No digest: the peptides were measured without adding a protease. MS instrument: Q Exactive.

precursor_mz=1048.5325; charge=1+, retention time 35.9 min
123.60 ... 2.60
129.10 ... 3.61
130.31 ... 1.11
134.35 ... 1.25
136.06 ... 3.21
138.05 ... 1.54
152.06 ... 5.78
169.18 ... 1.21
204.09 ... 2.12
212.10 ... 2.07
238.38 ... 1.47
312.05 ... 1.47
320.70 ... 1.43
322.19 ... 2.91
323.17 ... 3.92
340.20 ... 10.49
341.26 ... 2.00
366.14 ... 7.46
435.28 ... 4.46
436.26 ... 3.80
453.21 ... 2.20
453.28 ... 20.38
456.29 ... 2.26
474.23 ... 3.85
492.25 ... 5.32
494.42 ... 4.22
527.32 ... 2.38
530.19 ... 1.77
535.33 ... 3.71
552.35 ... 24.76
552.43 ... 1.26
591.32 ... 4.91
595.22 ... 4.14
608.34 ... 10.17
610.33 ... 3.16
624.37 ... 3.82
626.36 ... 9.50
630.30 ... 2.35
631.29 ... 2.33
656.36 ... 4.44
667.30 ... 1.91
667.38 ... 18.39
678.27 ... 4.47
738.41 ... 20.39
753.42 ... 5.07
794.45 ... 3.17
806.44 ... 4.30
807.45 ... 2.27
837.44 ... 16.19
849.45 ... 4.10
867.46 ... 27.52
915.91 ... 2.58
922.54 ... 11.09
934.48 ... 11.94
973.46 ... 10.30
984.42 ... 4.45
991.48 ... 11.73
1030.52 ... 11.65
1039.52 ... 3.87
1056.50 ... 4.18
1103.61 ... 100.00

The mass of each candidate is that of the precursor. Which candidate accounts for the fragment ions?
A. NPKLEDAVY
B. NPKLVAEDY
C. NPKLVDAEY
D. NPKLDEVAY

Selected: C, NPKLVDAEY.

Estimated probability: 0.99
Matched peaks: b2 212.10, b3 340.20, int(KLV) 341.26, b4-H2O 435.28, b4 453.28, int(KLVD) 456.29, b5-NH3 535.33, b5 552.35, int(PKLVDA) 624.37, b6 667.38, b7 738.41, y7 837.44, b8-H2O 849.45, b8 867.46, y8 934.48, precursor-H2O 1030.52